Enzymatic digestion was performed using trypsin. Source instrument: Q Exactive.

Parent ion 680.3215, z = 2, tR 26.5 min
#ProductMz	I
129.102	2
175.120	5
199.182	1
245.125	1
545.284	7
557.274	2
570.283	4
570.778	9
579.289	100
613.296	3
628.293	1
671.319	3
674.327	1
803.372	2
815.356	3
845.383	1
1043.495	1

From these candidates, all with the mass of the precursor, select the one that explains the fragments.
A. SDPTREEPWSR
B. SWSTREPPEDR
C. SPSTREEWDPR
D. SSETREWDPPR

Candidate A. Matched b and y ion counts: 7 for A, 2 for B, 1 for C and 1 for D.

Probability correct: 99%
Explained peaks: y9++ 579.289 | y9-NH3++ 570.778 | y4 545.284 | y1 175.120 | y9-H2O++ 570.283 | b7 815.356 | PTREE internal 613.296 | p-H2O++ 671.319 | y6 803.372 | b5 557.274 | y5 674.327 | y8-NH3 1043.495 | y2-NH3 245.125 | y10-NH3++ 628.293